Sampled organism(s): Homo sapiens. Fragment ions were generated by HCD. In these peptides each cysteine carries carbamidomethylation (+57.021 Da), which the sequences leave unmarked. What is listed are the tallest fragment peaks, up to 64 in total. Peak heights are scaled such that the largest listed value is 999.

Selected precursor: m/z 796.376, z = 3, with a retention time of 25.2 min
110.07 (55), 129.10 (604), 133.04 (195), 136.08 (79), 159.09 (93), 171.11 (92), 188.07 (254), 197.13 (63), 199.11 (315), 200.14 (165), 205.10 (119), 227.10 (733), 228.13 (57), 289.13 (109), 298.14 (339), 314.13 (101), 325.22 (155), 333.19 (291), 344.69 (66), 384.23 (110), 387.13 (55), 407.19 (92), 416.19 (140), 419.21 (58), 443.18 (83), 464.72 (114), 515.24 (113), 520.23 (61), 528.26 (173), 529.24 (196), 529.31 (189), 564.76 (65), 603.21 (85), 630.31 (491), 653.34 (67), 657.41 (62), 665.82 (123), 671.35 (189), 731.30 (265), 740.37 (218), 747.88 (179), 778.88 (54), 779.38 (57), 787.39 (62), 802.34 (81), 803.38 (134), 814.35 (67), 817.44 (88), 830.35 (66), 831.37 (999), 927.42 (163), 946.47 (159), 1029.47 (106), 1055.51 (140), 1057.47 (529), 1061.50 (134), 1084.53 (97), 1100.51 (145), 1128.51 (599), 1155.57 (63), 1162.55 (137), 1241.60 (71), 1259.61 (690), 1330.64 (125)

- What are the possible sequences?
  NLREGTCPEAPTDECKPVKW [very high]

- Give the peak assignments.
  205.10 is y_1+, 333.19 is y_2+, 529.31 is y_4+, 657.41 is y_5+, 817.44 is y_6+, 946.47 is y_7+, 1061.50 is y_8+, 1162.55 is y_9+, 1259.61 is y_10+, 630.31 is y_10++, 1330.64 is y_11+, 665.82 is y_11++, 778.88 is y_13++, 228.13 is b_2+, 384.23 is b_3+, 671.35 is b_6+, 831.37 is b_7+, 416.19 is b_7++, 464.72 is b_8++, 1057.47 is b_9+, 529.24 is b_9++, 1128.51 is b_10+, 564.76 is b_10++, 1241.60 is y_10-H2O+, 653.34 is b_6-H2O+, 814.35 is b_7-NH3+, 407.19 is b_7-H2O++, 520.23 is b_9-H2O++, 200.14 is a_2+, 803.38 is a_7+, 1029.47 is a_9+, 1100.51 is a_10+, 171.11 is PT-CO internal, 197.13 is PV internal, 199.11 is PT internal, 227.10 is PE internal, 289.13 is CK internal, 298.14 is PEA internal, 314.13 is PTD internal, 325.22 is KPV internal, 387.13 is CPE internal, 443.18 is PTDE internal, 603.21 is PTDEC internal, 731.30 is PTDECK internal, 133.04 is Imm-C(cam), 159.09 is Imm-W, 779.38 is y_13++ iso1

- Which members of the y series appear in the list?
  y1, y2, y4, y5, y6, y7, y8, y9, y10, y11 and y13.

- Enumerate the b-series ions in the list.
  b2, b3, b6, b7, b8, b9 and b10.